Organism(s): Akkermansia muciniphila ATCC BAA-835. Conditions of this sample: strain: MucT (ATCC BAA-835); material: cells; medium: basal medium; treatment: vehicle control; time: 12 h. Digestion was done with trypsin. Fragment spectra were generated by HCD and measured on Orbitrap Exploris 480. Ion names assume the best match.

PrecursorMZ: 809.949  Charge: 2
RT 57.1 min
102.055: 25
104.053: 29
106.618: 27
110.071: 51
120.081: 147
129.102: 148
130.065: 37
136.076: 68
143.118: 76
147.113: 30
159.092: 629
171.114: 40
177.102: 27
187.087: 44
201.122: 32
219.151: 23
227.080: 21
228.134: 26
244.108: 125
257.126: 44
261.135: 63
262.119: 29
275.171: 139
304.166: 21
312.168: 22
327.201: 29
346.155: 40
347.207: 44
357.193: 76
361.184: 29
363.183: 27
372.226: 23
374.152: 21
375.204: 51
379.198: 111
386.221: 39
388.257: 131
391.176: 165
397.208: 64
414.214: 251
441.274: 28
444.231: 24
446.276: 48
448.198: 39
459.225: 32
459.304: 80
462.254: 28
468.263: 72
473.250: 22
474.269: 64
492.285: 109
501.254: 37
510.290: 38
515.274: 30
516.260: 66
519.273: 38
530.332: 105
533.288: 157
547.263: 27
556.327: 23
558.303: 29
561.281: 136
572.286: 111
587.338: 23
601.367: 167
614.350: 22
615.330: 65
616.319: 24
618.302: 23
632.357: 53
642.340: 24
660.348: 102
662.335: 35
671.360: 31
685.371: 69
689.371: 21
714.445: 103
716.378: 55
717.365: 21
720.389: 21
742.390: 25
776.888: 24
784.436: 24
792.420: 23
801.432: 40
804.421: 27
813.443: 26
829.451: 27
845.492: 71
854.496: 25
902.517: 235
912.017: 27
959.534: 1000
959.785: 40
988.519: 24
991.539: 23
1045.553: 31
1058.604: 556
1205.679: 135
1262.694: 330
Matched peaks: 147.11 -> y1 +K, 275.17 -> y3 +GA, 388.26 -> y4 +I, 530.33 -> y6 +AA, 601.37 -> y7 +A, 714.45 -> y8 +I, 845.49 -> y9 +M, 902.52 -> y10 +G, 959.53 -> y11 +G, 1058.60 -> y12 +V, 1205.68 -> y13 +F, 1262.69 -> y14 +G, 171.11 -> b2 +GL, 357.19 -> b3 +W, 414.21 -> b4 +G, 561.28 -> b5 +F, 660.35 -> b6 +V, 717.37 -> b7 +G, 129.10 -> y1-H2O, 201.12 -> y2-NH3, 716.38 -> y15-NH3^2, 642.34 -> b6-H2O, 143.12 -> a2, 386.22 -> a4, 533.29 -> a5, 632.36 -> a6, 801.43 -> p-NH3^2, 244.11 -> internal WG, 304.17 -> internal GFV, 327.20 -> internal IAAA, 391.18 -> internal WGF, 104.05 -> M immonium, 120.08 -> F immonium, 159.09 -> W immonium
Peptide candidates:
#1 GLWGFVGGMIAAAIGAK: fairly confident, 90%
PTMs: none
Molecular formula: C76H119N19O18S
Monoisotopic mass: 1617.8701 Da
Intensity explained: 68%
Cleavages seen: 13 of 16
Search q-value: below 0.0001
Precursor neutral mass: 1617.883 Da